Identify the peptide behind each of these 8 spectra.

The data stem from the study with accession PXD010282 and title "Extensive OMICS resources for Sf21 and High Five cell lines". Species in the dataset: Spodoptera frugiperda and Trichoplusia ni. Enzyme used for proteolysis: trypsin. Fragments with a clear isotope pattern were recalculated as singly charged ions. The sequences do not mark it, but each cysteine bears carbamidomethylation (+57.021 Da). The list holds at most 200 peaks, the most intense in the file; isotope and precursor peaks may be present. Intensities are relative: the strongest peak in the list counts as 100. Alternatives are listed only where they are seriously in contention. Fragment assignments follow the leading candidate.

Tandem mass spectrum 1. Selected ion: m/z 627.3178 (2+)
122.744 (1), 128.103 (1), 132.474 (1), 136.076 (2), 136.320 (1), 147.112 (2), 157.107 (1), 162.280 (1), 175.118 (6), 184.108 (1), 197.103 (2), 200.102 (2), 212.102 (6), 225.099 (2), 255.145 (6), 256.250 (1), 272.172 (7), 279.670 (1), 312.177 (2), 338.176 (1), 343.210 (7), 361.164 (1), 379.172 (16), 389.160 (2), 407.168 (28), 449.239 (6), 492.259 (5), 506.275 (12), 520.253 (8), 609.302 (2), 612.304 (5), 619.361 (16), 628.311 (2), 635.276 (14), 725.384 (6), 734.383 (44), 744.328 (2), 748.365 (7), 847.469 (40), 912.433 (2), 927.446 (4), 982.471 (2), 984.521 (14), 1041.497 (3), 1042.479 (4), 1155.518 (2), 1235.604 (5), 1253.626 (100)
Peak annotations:
| m/z | ion |
|---|---|
| 175.12 | y1+ +R |
| 272.17 | y2+ +P |
| 343.21 | y3+ +A |
| 506.28 | y4+ +Y |
| 619.36 | y5+ +L |
| 734.38 | y6+ +D |
| 847.47 | y7+ +L |
| 984.52 | y8+ +H |
| 407.17 | b4+ |
| 520.25 | b5+ +L |
| 635.28 | b6+ +D |
| 748.37 | b7+ +L |
| 982.47 | b9+ +YA |
| 157.11 | y1-H2O+ |
| 255.15 | y2-NH3+ |
| 389.16 | b4-H2O+ |
| 379.17 | a4+ |
| 492.26 | a5+ |
| 1253.63 | prec+ |
| 197.10 | int(SH-CO) |
| 225.10 | int(SH) |
| 136.08 | imm(Y) |
Proposed sequence: (-17.03)-QASHLDLYAPR [0.99]
Formula: C56H84N16O17 | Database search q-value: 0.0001

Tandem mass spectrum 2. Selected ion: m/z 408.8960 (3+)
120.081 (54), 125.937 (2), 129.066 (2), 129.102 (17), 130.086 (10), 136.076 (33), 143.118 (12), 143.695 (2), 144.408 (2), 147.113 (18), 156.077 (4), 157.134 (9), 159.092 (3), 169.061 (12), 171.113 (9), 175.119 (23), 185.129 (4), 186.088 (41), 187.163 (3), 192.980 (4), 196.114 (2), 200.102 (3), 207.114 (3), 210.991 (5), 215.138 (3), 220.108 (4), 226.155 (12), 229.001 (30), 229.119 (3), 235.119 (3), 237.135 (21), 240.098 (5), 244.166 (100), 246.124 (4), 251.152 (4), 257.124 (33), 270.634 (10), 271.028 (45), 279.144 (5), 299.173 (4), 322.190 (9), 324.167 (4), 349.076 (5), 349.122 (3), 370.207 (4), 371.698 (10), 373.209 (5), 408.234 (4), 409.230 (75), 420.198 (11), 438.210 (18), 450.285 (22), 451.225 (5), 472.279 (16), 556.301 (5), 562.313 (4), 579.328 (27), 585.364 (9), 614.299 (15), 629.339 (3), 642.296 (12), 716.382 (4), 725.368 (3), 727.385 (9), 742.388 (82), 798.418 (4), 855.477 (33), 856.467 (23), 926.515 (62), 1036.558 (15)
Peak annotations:
| m/z | ion |
|---|---|
| 147.11 | y1+ +K |
| 450.29 | y3+ +FR |
| 579.33 | y4+ +E |
| 742.39 | y5+ +Y |
| 371.70 | y5++ |
| 855.48 | y6+ +L |
| 926.52 | y7+ +A |
| 556.30 | y9++ +GQ |
| 171.11 | b2+ +LG |
| 299.17 | b3+ +Q |
| 370.21 | b4+ +A |
| 129.10 | y1-H2O+ |
| 130.09 | y1-NH3+ |
| 725.37 | y5-NH3+ |
| 1036.56 | y8-H2O+ |
| 629.34 | b6-NH3+ |
| 143.12 | a2+ |
| 157.13 | int(AL-CO) |
| 185.13 | int(AL) |
| 186.09 | int(GQ) |
| 200.10 | int(QA) |
| 257.12 | int(GQA) |
| 120.08 | imm(F) |
| 136.08 | imm(Y) |
Proposed sequence: LGQALYEFRK [0.99]
Formula: C57H89N15O15 | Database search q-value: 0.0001

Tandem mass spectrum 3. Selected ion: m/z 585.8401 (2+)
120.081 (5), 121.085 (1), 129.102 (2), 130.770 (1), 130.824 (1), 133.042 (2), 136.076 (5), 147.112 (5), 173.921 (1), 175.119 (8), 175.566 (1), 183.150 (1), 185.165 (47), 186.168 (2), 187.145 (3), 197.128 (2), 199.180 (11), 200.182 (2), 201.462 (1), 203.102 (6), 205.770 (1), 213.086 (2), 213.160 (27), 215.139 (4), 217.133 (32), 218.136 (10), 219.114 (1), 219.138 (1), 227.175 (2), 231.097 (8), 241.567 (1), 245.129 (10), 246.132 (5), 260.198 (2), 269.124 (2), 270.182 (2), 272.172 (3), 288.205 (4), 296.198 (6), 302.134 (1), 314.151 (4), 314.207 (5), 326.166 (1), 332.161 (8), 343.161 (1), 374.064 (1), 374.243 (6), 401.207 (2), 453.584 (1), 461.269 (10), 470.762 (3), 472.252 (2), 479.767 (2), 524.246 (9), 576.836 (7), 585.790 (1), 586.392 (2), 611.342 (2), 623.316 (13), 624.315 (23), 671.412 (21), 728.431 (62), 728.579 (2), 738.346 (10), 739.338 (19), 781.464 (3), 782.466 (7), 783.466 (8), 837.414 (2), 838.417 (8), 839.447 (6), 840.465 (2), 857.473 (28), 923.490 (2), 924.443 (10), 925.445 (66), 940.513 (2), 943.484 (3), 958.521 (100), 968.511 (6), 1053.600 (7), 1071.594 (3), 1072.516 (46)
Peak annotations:
| m/z | ion |
|---|---|
| 147.11 | y1+ +K |
| 260.20 | y2+ +L |
| 374.24 | y3+ +N |
| 461.27 | y4+ +S |
| 671.41 | y6+ +PL |
| 728.43 | y7+ +G |
| 857.47 | y8+ +E |
| 958.52 | y9+ +T |
| 479.77 | y9++ |
| 1071.59 | y10+ +L |
| 213.16 | b2+ +VL |
| 314.21 | b3+ +T |
| 129.10 | y1-H2O+ |
| 839.45 | y8-H2O+ |
| 940.51 | y9-H2O+ |
| 470.76 | y9-H2O++ |
| 1053.60 | y10-H2O+ |
| 296.20 | b3-H2O+ |
| 185.17 | a2+ |
| 576.84 | prec-H2O++ |
| 187.15 | int(LT-CO) |
| 197.13 | int(LT-H2O) |
| 203.10 | int(TE-CO) |
| 213.09 | int(TE-H2O) |
| 215.14 | int(LT) |
| 231.10 | int(TE) |
| 186.17 | a2+ isotope |
Proposed sequence: VLTEGPLSNLK [0.99]
Formula: C52H91N13O17 | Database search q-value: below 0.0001

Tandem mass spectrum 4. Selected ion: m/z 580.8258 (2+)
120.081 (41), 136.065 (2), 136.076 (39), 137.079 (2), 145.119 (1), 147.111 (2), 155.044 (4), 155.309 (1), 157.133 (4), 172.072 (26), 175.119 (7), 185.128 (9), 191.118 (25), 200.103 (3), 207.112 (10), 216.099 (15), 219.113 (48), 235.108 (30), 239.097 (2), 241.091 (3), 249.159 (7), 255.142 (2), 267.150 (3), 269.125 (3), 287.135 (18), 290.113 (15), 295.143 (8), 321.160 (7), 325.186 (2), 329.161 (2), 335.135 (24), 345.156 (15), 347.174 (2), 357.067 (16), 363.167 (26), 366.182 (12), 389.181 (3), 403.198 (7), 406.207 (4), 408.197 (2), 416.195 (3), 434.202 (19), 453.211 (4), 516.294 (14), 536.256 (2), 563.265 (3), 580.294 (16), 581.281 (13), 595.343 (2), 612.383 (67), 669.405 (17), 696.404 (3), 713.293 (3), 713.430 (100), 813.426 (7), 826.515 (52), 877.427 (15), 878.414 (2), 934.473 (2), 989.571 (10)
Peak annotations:
| m/z | ion |
|---|---|
| 175.12 | y1+ +R |
| 612.38 | y5+ |
| 713.43 | y6+ +T |
| 826.52 | y7+ +I |
| 989.57 | y8+ +Y |
| 172.07 | b2+ +GN |
| 335.14 | b3+ +Y |
| 696.40 | y6-NH3+ |
| 155.04 | b2-NH3+ |
| 325.19 | int(PLN) |
| 136.08 | imm(Y) |
| 137.08 | imm(Y) isotope |
Proposed sequence: GNYITPLNIR [0.99]
Formula: C52H85N15O15 | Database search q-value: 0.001

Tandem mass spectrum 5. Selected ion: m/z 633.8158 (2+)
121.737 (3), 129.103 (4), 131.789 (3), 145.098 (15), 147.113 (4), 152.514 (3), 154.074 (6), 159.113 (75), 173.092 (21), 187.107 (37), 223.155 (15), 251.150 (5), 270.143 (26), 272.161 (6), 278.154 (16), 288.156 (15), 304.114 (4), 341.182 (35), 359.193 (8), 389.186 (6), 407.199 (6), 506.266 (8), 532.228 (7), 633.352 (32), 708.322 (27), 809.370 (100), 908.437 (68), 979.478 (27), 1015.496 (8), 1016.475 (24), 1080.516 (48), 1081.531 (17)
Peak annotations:
| m/z | ion |
|---|---|
| 147.11 | y1+ +K |
| 278.15 | y2+ +M |
| 407.20 | y3+ +E |
| 506.27 | y4+ +V |
| 708.32 | y6+ +SD |
| 809.37 | y7+ +T |
| 908.44 | y8+ +V |
| 979.48 | y9+ +A |
| 1080.52 | y10+ +T |
| 187.11 | b2+ +SV |
| 288.16 | b3+ +T |
| 359.19 | b4+ +A |
| 129.10 | y1-H2O+ |
| 389.19 | y3-H2O+ |
| 270.14 | b3-H2O+ |
| 341.18 | b4-H2O+ |
| 159.11 | a2+ |
| 145.10 | int(TA-CO) |
| 173.09 | int(TA) |
| 272.16 | int(VTA) |
| 304.11 | int(TSD) |
Proposed sequence: SVTAVTSDVEMK [0.99]
Formula: C52H91N13O21S | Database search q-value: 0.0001

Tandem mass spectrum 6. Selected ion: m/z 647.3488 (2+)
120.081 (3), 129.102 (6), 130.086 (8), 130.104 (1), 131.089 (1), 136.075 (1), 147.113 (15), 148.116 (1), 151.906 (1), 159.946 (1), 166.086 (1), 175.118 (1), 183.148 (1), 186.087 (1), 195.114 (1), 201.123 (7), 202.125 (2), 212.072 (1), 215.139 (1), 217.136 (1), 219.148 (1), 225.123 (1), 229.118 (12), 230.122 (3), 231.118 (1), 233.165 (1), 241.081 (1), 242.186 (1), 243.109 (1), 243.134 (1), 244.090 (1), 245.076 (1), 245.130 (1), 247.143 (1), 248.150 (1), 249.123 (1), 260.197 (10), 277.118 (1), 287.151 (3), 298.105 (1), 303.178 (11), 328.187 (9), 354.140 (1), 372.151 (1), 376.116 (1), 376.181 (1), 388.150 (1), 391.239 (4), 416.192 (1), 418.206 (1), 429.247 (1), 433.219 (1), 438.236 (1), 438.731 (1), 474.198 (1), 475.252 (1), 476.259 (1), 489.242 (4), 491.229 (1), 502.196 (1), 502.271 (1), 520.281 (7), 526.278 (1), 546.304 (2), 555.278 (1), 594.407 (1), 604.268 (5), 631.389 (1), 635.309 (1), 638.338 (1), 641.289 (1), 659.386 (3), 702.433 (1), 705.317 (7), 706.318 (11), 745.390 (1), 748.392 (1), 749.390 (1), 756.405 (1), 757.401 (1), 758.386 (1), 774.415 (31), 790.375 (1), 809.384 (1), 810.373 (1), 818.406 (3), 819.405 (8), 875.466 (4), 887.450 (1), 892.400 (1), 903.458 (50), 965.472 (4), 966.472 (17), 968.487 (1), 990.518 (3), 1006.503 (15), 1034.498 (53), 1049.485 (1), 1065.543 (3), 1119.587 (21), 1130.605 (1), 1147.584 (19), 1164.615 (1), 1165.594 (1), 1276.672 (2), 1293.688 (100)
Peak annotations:
| m/z | ion |
|---|---|
| 147.11 | y1+ +K |
| 260.20 | y2+ +I |
| 391.24 | y3+ +M |
| 520.28 | y4+ +E |
| 635.31 | y5+ +D |
| 748.39 | y6+ +L |
| 990.52 | y8+ +EI |
| 433.22 | b3+ +FRE |
| 546.30 | b4+ +I |
| 659.39 | b5+ +L |
| 774.42 | b6+ +D |
| 903.46 | b7+ +E |
| 1034.50 | b8+ +M |
| 1147.58 | b9+ +I |
| 129.10 | y1-H2O+ |
| 130.09 | y1-NH3+ |
| 242.19 | y2-H2O+ |
| 502.27 | y4-H2O+ |
| 287.15 | b2-NH3+ |
| 416.19 | b3-NH3+ |
| 756.41 | b6-H2O+ |
| 631.39 | a5+ |
| 875.47 | a7+ |
| 1006.50 | a8+ |
| 1119.59 | a9+ |
| 638.34 | prec-H2O++ |
| 1293.69 | prec+ |
| 201.12 | int(LD-CO) |
| 215.14 | int(EI-CO) |
| 217.14 | int(MI-CO) |
| 225.12 | int(EI-H2O) |
| 229.12 | int(LD) |
| 243.13 | int(EI) |
| 245.08 | int(DE) |
| 245.13 | int(MI) |
| 376.12 | int(DEM) |
| 120.08 | imm(F) |
| 130.10 | y1-H2O+ isotope |
| 131.09 | y1-NH3+ isotope |
| 148.12 | y1+ isotope |
| 202.13 | int(LD-CO) isotope |
| 230.12 | int(LD) isotope |
Proposed sequence: FREILDEMIK [0.99]
Formula: C58H96N14O17S | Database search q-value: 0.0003

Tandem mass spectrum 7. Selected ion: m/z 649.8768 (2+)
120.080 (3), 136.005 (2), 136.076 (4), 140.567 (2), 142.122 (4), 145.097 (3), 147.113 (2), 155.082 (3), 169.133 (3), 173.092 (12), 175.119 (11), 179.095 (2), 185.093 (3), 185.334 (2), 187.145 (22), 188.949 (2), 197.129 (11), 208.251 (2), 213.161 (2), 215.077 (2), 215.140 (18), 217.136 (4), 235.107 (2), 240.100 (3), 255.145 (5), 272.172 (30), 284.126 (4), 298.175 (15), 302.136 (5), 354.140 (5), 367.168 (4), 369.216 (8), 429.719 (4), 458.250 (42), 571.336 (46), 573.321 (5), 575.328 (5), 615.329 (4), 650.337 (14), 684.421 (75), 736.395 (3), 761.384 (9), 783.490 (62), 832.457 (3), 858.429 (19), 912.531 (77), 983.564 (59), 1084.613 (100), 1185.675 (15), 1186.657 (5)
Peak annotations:
| m/z | ion |
|---|---|
| 175.12 | y1+ +R |
| 272.17 | y2+ +P |
| 458.25 | y3+ +W |
| 571.34 | y4+ +L |
| 684.42 | y5+ +L |
| 783.49 | y6+ +V |
| 912.53 | y7+ +E |
| 983.56 | y8+ +A |
| 1084.61 | y9+ +T |
| 1185.68 | y10+ +T |
| 215.14 | b2+ +LT |
| 615.33 | b6+ |
| 255.15 | y2-NH3+ |
| 197.13 | b2-H2O+ |
| 298.18 | b3-H2O+ |
| 369.22 | b4-H2O+ |
| 187.15 | a2+ |
| 145.10 | int(TA-CO) |
| 155.08 | int(TA-H2O) |
| 173.09 | int(TA) |
| 213.16 | int(VL) |
| 284.13 | int(TAE-H2O) |
| 302.14 | int(TAE) |
Proposed sequence: LTTAEVLLWPR [0.99]
Formula: C61H99N15O16 | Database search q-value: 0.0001

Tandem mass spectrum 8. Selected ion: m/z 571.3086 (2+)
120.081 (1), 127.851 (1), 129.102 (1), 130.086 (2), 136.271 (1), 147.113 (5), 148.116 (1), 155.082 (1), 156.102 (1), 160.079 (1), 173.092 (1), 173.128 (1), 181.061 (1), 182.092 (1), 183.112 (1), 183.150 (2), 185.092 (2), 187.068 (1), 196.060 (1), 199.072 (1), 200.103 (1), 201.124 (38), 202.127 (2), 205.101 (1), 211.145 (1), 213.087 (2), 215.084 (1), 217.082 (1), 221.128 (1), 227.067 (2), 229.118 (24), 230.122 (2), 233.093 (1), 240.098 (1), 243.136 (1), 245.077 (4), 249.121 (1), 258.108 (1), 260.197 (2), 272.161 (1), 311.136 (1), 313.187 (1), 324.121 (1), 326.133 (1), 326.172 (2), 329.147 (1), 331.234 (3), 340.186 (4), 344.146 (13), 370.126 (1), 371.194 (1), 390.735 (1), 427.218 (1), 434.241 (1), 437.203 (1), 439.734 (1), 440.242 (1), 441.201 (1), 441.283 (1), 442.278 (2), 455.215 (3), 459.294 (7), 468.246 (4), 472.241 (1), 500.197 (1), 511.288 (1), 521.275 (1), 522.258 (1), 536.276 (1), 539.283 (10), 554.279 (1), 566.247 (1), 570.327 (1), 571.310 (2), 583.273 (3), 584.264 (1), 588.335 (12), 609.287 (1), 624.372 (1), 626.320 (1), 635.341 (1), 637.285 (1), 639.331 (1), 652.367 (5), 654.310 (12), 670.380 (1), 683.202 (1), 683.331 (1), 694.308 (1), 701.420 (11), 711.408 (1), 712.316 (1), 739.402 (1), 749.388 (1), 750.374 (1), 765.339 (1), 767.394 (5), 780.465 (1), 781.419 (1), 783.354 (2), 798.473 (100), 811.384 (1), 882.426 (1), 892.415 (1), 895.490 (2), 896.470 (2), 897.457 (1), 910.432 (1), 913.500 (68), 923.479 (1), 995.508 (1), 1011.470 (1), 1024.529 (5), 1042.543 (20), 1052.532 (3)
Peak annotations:
| m/z | ion |
|---|---|
| 147.11 | y1+ +K |
| 260.20 | y2+ +I |
| 331.23 | y3+ +A |
| 459.29 | y4+ +Q |
| 588.34 | y5+ +E |
| 701.42 | y6+ +L |
| 798.47 | y7+ +P |
| 913.50 | y8+ +D |
| 1042.54 | y9+ +E |
| 229.12 | b2+ +VE |
| 344.15 | b3+ +D |
| 441.20 | b4+ +P |
| 554.28 | b5+ +L |
| 683.33 | b6+ +E |
| 811.38 | b7+ +Q |
| 882.43 | b8+ +A |
| 995.51 | b9+ +I |
| 129.10 | y1-H2O+ |
| 130.09 | y1-NH3+ |
| 441.28 | y4-H2O+ |
| 780.47 | y7-H2O+ |
| 390.74 | y7-H2O++ |
| 895.49 | y8-H2O+ |
| 896.47 | y8-NH3+ |
| 1024.53 | y9-H2O+ |
| 326.13 | b3-H2O+ |
| 536.28 | b5-H2O+ |
| 201.12 | a2+ |
| 571.31 | prec++ |
| 183.15 | int(PL-CO) |
| 185.09 | int(DP-CO) |
| 200.10 | int(QA) |
| 211.15 | int(PL) |
| 213.09 | int(DP) |
| 217.08 | int(ED-CO) |
| 227.07 | int(ED-H2O) |
| 240.10 | int(EQ-H2O) |
| 243.14 | int(LE) |
| 245.08 | int(ED) |
| 258.11 | int(EQ) |
| 311.14 | int(EQA-H2O) |
| 313.19 | int(QAI) |
| 326.17 | int(DPL) |
| 329.15 | int(EQA) |
| 340.19 | int(PLE) |
| 371.19 | int(LEQ) |
| 455.22 | int(EDPL) |
| 468.25 | int(PLEQ) |
| 539.28 | int(PLEQA) |
| 652.37 | int(PLEQAI) |
| 148.12 | y1+ isotope |
| 202.13 | a2+ isotope |
| 230.12 | b2+ isotope |
Proposed sequence: VEDPLEQAIK [0.99]
Formula: C50H84N12O18 | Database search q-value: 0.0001